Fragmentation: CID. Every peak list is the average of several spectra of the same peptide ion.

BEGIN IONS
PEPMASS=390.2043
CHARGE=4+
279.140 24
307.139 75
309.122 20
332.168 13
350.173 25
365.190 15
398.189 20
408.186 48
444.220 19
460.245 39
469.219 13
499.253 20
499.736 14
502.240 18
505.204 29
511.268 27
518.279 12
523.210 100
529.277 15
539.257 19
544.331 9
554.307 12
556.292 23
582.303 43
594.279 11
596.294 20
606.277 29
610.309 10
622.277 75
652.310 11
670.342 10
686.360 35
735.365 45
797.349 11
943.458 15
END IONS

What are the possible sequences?
NIHHLAHLVDTC(cam)K
Probability: 0.99

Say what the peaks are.
y(4)	523.210
y(5)	622.277
y(2)	307.139
y(3)	408.186
y(6)	735.365
b(8)-NH3++	460.245
b(6)	686.360
y(4)-H2O	505.204
y(11)+++	444.220
b(4)	502.240
b(3)	365.190
y(8)	943.458
b(9)++	518.279

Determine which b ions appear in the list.
b3, b4, b6 and b9.

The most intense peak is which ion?
The peak at m/z 523.210 is the ion y(4), which here means the last 4 residues (DTCK), charge 1+.

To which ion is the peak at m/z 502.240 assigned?
The annotation at m/z 502.240 is b(4), which stands for the first 4 residues (NIHH), charge 1+.

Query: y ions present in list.
y2, y3, y4, y5, y6, y8 and y11.